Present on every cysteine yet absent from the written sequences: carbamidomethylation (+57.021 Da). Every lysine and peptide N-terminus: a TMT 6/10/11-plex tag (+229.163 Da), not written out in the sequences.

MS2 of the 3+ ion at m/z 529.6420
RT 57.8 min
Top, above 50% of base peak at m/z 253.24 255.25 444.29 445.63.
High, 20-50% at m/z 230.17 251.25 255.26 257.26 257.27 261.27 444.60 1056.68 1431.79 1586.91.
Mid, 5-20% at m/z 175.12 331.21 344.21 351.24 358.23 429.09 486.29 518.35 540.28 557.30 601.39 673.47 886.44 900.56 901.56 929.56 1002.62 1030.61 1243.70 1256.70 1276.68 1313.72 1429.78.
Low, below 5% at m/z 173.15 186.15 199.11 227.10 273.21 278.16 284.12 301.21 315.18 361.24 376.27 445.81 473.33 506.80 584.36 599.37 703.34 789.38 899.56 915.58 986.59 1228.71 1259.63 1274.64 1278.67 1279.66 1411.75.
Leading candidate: NKPMTPEGVR [0.99]
Formula: C63[13C]8H121N17[15N]2O19S
Calculated monoisotopic mass: 1585.9016 Da
Cleavages seen: 8 of 9
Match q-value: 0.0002
Source protein: Peroxisomal multifunctional enzyme type 2 (A0A3Q2GPE7)
Order taken from the database: P6-E7
Matched peaks:
y1 175.12
tag ion 230.17
y3 331.21
b1 344.21
b2++ 351.24
b5-H2O++ 506.80
y5-NH3 540.28
y5 557.30
a2 673.47
y7 789.38
y8 886.44
a4 901.56
b4 929.56
a5 1002.62
b5 1030.61
a7 1228.71
y9 1243.70
b7 1256.70
b8 1313.72
precursor 1586.91

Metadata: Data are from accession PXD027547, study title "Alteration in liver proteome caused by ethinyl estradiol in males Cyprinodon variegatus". The sample was taken from Cyprinodon variegatus. Experimental condition: run type: fraction series; material: liver; sex: male; TMT mix: 5 ethinyl estradiol 100 ng/L pools and 5 solvent control (DMSO) pools; time: 7 days exposure. The enzyme used for digestion was trypsin. Spectra from LTQ Orbitrap Elite.